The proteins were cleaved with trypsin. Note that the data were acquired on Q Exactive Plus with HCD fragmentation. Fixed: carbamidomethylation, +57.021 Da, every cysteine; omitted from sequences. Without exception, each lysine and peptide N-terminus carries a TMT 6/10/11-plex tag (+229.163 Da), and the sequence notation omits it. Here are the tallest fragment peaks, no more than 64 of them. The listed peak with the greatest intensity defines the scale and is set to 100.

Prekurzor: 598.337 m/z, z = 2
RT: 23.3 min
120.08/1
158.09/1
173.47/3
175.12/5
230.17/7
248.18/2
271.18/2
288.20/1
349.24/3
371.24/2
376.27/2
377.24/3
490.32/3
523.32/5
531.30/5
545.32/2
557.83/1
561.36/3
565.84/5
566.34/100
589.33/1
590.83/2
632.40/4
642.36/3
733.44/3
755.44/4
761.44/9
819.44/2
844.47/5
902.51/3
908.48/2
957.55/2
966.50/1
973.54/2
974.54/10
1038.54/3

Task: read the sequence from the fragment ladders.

From precursor m/z 598.337 and charge 2+, the neutral mass comes to 1194.659 Da.

From the C-terminus, the y series, with water plus one proton (19.018) as its origin:
y1 175.12: +156.10 = R
y2 288.20: +113.08 = L/I
y(n) 819.44: +531.24 = residues left unassigned
Beyond the last y ion, up to the whole peptide (MH+): 376.23 = F with the terminal +229.16

b ions: N-terminus first, starting mass one proton (1.007):
b1 377.24: +376.23 = F with the terminal +229.16
b2 490.32: +113.08 = L/I
b3 561.36: +71.04 = A
b4 632.40: +71.04 = A
b5 761.44: +129.04 = E
b6 908.48: +147.04 = M(+15.99)
Subtracting water and the last b ion from MH+: 269.18 = possibly L/I + R (order not shown)

The peptide matched here is FLAAEM[Oxidation]LR; its mass is calculated as 1194.663 Da. Caveat: nothing in these steps tells L from I.

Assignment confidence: 99%
Fragment matches:
- 120.08: immonium F
- 158.09: y1-NH3
- 175.12: y1
- 230.17: cleaved tag
- 271.18: y2-NH3
- 288.20: y2
- 349.24: a1
- 371.24: y3-CH4SO
- 377.24: b1
- 490.32: b2
- 561.36: b3
- 566.34: precursor-CH4SO++
- 589.33: precursor-H2O++
- 632.40: b4
- 642.36: y6-CH4SO
- 733.44: a5
- 755.44: y7-CH4SO
- 761.44: b5
- 819.44: y7
- 844.47: b6-CH4SO
- 908.48: b6
- 957.55: b7-CH4SO